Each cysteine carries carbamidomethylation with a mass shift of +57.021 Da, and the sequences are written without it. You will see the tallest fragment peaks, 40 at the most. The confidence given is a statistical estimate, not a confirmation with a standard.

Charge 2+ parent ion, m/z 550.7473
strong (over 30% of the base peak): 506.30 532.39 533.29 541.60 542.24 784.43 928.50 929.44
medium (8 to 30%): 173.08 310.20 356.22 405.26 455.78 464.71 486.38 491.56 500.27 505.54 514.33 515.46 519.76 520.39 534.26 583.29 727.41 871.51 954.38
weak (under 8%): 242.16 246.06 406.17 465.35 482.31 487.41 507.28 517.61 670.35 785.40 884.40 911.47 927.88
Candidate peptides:
1. TAGSGGSTGYDK 99%
Precursor error: +1.7 ppm
Cleavages seen: 8 of 11
Source protein: Uncharacterized sugar epimerase YhfK (yhfK, O07609)
Protein positions: 73-84
Cleavage: one end was not made by the enzyme
Residues whose order the peaks leave open: T1-A2, G9-D11
Peak identities:
- 173.08: b2
- 356.22: b5-H2O
- 455.78: y10-H2O^2
- 464.71: y10^2
- 465.35: y4-NH3
- 482.31: y4
- 500.27: b7-H2O or y11^2
- 541.60: prec-H2O^2
- 583.29: y5
- 670.35: y6
- 727.41: y7
- 784.43: y8
- 785.40: y8 M+1
- 871.51: y9
- 911.47: y10-NH3
- 928.50: y10
- 929.44: y10 M+1
- 954.38: b11

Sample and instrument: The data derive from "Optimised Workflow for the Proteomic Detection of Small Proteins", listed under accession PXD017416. Species sampled: Bacillus subtilis subsp. subtilis str. 168. Proteolytic enzyme: trypsin. Fragmented by CID. The fragment scans are low resolution (about ±0.5 m/z).